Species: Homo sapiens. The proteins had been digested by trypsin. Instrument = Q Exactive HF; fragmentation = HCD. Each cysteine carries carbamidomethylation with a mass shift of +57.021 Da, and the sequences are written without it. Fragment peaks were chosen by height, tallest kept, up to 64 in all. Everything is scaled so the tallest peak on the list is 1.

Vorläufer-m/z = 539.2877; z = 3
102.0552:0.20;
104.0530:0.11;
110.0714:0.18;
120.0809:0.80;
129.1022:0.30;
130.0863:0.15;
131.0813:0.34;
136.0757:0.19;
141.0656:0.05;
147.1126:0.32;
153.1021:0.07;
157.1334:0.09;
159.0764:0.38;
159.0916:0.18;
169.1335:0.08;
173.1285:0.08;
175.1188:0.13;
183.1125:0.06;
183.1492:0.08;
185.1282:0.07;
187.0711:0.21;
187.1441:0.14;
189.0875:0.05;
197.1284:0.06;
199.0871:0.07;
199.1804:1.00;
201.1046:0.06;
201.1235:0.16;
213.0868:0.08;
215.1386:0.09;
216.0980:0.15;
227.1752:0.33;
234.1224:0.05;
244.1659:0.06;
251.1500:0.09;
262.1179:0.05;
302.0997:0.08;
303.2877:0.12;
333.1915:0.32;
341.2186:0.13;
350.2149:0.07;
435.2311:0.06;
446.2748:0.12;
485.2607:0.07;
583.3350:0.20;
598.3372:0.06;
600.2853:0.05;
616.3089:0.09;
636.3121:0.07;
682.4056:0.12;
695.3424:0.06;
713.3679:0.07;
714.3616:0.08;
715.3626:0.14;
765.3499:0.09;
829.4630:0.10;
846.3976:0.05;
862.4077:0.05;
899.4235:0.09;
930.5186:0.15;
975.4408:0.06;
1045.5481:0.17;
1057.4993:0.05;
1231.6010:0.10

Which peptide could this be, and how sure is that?
- LLSAGEDTFVHIWK (high, 99%)

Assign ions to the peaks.
102.0552: immonium E | 110.0714: immonium H | 120.0809: immonium F | 129.1022: y1-H2O | 130.0863: y1-NH3 | 131.0813: internal-SA-CO | 141.0656: internal-SA-H2O | 147.1126: y1 | 159.0764: internal-SA | 159.0916: immonium W | 173.1285: internal-LS-CO | 183.1125: internal-LS-H2O | 187.0711: internal-GE | 199.1804: a2 | 201.1235: internal-LS | 216.0980: internal-SAG | 227.1752: b2 | 251.1500: internal-HI | 302.0997: internal-GED | 333.1915: y2 | 446.2748: y3 | 583.3350: y4 | 616.3089: y10 2+ | 682.4056: y5 | 695.3424: y12 2+ | 829.4630: y6 | 930.5186: y7 | 1045.5481: y8 | 1231.6010: y10

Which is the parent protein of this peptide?
WD repeat-containing protein 54 (WDR54, Q9H977), residues 267 to 280.